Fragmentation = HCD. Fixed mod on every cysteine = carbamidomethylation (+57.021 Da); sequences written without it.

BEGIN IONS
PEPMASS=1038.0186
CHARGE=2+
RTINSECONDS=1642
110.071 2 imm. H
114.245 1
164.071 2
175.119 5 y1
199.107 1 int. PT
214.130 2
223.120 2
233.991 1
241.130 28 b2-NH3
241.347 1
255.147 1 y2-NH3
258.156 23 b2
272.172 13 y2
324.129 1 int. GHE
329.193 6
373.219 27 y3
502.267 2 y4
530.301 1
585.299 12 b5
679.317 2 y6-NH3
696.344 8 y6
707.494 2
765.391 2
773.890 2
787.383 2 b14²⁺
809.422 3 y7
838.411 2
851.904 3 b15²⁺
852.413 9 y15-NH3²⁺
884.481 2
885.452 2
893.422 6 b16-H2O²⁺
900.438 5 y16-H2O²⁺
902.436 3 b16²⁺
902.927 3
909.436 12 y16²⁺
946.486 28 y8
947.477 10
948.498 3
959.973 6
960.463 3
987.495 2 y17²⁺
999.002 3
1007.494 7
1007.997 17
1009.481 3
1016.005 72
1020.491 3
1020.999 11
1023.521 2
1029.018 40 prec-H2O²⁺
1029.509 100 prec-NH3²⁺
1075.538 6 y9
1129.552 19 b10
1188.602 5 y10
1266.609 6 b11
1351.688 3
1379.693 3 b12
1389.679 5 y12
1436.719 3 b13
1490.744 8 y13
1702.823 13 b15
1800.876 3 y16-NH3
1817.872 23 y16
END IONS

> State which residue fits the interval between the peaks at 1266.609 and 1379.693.
The observed gap, 113.084, agrees with the residue mass of leucine or isoleucine (L/I), 113.084.

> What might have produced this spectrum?
TRPTETSNLEHLGHETPR (near certain)

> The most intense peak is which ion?
The identity of the m/z 1029.509 peak is prec-NH3²⁺: the whole peptide after loss of ammonia.

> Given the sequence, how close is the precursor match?
The deviation from the calculated m/z of 1038.0169 is +1.7 ppm.

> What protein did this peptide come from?
N-acetylglucosamine-1-phosphotransferase subunit gamma (GNPTG, Q9UJJ9), residues 271 to 288.